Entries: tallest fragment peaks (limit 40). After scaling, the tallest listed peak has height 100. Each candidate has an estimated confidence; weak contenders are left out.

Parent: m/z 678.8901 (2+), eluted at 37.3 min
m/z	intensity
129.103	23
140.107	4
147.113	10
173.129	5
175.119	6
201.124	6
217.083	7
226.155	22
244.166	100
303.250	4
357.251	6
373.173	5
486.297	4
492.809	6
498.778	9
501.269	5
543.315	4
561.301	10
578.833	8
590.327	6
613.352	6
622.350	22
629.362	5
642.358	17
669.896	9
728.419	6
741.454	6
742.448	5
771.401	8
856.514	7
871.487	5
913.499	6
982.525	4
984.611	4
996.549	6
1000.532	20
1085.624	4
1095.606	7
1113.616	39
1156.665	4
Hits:
1. ISGDKKLEEIPK (99%)
PTMs: none
Error: -0.3 ppm
Bond coverage: 10 of 11
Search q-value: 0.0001
Protein's organism: Homo sapiens
Fragment ions: 129.103 is y1-18, 147.113 is y1, 173.129 is a2, 201.124 is b2, 226.155 is y2-18, 244.166 is y2, 357.251 is y3, 373.173 is b4, 486.297 is y4, 492.809 is y8(2+), 501.269 is b5, 578.833 is y10(2+), 622.350 is y11(2+), 629.362 is b6, 728.419 is y6, 742.448 is b7, 856.514 is y7, 871.487 is b8, 982.525 is b9-18, 984.611 is y8, 1000.532 is b9, 1085.624 is a10, 1095.606 is b10-18, 1113.616 is b10, 1156.665 is y10

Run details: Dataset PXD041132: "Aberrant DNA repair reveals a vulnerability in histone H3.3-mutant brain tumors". The specimen is from Homo sapiens. Conditions of this sample: strain: U2OS; material: cells (histone gel bands from total extract). Protein cleavage by trypsin. Acquired on Q Exactive HF with HCD.